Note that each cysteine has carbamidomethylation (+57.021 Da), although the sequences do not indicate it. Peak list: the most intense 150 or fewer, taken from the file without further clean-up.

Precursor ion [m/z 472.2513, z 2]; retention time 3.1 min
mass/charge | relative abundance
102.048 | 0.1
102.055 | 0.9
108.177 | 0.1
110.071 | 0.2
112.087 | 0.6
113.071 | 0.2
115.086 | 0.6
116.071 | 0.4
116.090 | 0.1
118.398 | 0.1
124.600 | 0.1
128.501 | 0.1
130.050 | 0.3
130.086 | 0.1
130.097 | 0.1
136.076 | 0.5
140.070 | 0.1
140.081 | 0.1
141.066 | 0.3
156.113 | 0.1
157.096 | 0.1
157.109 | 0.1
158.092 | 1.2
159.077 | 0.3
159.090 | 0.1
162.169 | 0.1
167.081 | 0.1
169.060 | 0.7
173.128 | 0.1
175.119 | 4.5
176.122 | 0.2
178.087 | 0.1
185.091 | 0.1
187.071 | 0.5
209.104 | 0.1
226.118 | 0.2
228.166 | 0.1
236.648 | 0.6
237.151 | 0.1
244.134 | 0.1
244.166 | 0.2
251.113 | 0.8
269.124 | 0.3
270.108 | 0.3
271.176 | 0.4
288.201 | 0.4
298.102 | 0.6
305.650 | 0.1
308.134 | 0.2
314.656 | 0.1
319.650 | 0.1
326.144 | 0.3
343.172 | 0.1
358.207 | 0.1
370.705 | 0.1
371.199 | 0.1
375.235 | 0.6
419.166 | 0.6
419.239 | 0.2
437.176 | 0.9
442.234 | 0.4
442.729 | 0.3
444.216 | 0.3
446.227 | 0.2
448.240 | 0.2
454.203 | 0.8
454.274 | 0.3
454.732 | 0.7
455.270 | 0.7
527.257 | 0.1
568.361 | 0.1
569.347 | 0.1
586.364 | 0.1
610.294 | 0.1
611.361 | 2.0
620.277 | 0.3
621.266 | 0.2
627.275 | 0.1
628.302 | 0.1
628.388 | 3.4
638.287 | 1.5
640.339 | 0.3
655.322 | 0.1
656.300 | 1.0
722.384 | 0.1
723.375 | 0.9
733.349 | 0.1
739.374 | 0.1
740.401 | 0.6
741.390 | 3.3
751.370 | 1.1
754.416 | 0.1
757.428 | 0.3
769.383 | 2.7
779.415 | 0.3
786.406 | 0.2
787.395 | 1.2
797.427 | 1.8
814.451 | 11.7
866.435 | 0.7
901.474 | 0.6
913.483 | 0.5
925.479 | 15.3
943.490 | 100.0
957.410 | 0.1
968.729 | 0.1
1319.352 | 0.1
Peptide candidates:
#1 EGERPSLR, probability 0.90
PTMs: none | Elemental formula: C38H66N14O14 | Monoisotopic mass: 942.4883 Da | Error: -0.3 ppm | Intensity explained: 82% | Order not fixed by the main ion series: none
What each peak is: 102.055 a1, 112.087 imm. R-NH3, 157.109 y1-H2O, 158.092 y1-NH3, 159.077 a2, 169.060 b2-H2O, 175.119 y1, 176.122 y1 M+1, 187.071 b2, 236.648 y4++, 237.151 y4++ M+1, 271.176 y2-NH3, 288.201 y2, 298.102 b3-H2O, 319.650 b6-H2O++, 358.207 y3-NH3, 370.705 y6-NH3++, 375.235 y3, 454.203 b4-H2O, 454.274 y4-H2O, 455.270 y4-NH3, 611.361 y5-NH3, 628.302 a6, 628.388 y5, 638.287 b6-H2O, 656.300 b6, 740.401 y6-NH3, 741.390 a7, 751.370 b7-H2O, 757.428 y6, 769.383 b7, 797.427 y7-NH3, 814.451 y7, 943.490 prec

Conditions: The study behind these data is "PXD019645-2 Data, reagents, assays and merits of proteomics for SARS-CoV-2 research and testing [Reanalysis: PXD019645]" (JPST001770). The protease here was trypsin. Note that the instrument was Orbitrap Fusion Lumos.